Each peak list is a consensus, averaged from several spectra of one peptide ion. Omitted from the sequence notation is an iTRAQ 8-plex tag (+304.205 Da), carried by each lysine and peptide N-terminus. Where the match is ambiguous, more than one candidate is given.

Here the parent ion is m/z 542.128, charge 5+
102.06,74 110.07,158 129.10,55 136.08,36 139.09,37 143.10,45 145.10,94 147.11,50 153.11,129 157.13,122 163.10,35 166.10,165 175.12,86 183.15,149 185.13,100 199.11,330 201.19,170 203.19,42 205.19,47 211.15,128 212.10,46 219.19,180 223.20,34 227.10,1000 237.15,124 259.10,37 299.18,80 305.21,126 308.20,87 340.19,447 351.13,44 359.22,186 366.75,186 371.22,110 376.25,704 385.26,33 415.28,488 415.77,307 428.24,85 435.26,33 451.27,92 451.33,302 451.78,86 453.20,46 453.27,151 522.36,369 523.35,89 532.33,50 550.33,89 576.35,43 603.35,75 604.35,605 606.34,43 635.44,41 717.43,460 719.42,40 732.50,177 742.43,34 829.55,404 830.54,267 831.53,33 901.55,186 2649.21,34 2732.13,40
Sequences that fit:
1) APMILALANPEPEILPPLAK [0.99]
Bond coverage: 9 of 19
Protein match: NADP-dependent malic enzyme (maeB, P76558)
Species: Escherichia coli
Assignments:
102.06: immonium E
157.13: LA-CO internal
183.15: LP-CO internal
185.13: LA internal
199.11: PE-CO internal
211.15: LP internal
212.10: NP internal
227.10: PE internal
299.18: LAN internal
305.21: whole tag
308.20: LPP internal
340.19: PEI internal
366.75: y4^2+
376.25: b1
415.28: y5^2+
451.33: y1
453.20: PEPE internal
453.27: PEIL internal
522.36: y2
523.35: y2 13C
550.33: PEILP internal
576.35: a3
604.35: b3
635.44: y3
717.43: b4
732.50: y4
829.55: y5
830.54: y5 13C
831.53: y5 13C2
901.55: b6

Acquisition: Organism of origin: Escherichia coli. Note that fragmentation was by HCD.